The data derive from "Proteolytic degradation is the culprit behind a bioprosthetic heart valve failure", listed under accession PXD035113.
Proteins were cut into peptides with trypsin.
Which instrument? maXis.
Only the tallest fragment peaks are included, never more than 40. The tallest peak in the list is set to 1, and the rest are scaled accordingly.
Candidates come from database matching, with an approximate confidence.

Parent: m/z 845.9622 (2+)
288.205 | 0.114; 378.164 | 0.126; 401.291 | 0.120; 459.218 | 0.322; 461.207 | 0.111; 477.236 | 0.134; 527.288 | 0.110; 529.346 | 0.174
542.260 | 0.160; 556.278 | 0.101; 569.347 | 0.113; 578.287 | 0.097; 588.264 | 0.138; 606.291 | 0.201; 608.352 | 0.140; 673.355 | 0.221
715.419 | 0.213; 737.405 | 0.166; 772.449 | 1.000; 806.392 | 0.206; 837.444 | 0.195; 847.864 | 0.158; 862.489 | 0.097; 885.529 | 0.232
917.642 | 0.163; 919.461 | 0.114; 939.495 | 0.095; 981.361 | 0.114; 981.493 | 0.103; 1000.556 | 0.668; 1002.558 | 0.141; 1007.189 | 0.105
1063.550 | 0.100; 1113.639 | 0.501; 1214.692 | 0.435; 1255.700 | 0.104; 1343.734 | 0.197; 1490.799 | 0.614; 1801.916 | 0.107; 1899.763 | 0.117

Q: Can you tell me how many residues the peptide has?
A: A total of 14 residues.

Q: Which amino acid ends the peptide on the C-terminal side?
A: R, arginine.

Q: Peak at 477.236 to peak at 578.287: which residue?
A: The match is threonine (T): gap 101.051, residue mass 101.048.

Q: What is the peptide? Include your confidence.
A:
  TVFETLDIGWQLLR (0.99)

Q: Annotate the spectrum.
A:
- y2, 288.205
- y3, 401.291
- y4, 529.346
- y5, 715.419
- y6, 772.449
- y7, 885.529
- y8, 1000.556
- y9, 1113.639
- y10, 1214.692
- y11, 1343.734
- y12, 1490.799
- b4, 477.236
- b5, 578.287
- b7, 806.392
- b4-H2O, 459.218
- b6-H2O, 673.355
- parent-NH3²⁺, 837.444
- FET internal, 378.164

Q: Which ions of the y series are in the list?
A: y2, y3, y4, y5, y6, y7, y8, y9, y10, y11 and y12.

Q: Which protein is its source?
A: V-type proton ATPase subunit B, brain isoform (ATP6V1B2, P21281), residues 472 to 485.

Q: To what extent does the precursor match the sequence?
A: Since the calculated m/z is 845.9618, the error works out to +0.5 ppm.